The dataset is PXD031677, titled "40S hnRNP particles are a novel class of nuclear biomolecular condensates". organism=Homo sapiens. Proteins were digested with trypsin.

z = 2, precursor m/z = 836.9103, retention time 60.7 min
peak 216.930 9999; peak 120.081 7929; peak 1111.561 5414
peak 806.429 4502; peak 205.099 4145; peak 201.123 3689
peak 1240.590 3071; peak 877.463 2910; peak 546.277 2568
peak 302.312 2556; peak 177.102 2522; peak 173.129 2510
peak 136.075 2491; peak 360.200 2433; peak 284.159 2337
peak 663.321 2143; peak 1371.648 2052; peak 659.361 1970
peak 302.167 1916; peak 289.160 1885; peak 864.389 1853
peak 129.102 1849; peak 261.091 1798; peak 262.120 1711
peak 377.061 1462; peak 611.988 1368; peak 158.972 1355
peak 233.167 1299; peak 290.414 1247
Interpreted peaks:
289.160 → y3 +GGR
360.200 → y4 +A
546.277 → y5 +W
659.361 → y6 +L
806.429 → y7 +F
877.463 → y8 +A
1111.561 → y10 +SF
1240.590 → y11 +E
1371.648 → y12 +M
201.123 → b2 +SL
302.167 → b3 +T
284.159 → b3-H2O
173.129 → a2
261.091 → internal ME
120.081 → imm F
Proposed peptide: SLTMESFAFLWAGGR
P(correct): 99%
Alternative assignments: n/a
Monoisotopic mass: 1671.8079 Da
Precursor mass error: -1.1 ppm
Cleavages seen: 10 of 14
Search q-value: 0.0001
Measured neutral mass: 1671.806 Da
Termini: one end was not made by the enzyme